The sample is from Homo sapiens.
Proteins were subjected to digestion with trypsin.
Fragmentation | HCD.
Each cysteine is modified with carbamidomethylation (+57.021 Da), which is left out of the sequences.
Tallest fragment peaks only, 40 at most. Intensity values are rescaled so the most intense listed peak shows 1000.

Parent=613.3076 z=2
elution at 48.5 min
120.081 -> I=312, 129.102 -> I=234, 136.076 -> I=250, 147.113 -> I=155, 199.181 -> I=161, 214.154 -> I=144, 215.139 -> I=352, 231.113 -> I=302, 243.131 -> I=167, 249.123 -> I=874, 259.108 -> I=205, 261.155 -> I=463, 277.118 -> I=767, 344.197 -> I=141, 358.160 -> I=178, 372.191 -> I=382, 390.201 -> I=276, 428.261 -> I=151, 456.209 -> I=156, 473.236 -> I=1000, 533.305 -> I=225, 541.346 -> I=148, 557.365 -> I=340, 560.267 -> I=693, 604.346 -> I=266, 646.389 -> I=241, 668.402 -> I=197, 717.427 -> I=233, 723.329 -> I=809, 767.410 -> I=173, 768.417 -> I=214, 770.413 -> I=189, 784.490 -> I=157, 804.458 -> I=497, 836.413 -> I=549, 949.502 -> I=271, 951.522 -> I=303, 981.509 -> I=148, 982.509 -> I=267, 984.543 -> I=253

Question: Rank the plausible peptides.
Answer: EFLLYSPDNK (confidence 0.99)

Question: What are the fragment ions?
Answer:
- 120.08: F immonium
- 129.10: y1-H2O
- 136.08: Y immonium
- 147.11: y1
- 249.12: a2
- 259.11: b2-H2O
- 261.16: y2
- 277.12: b2
- 372.19: b3-H2O
- 390.20: b3
- 456.21: y4-NH3
- 473.24: y4
- 560.27: y5
- 723.33: y6
- 836.41: y7
- 949.50: y8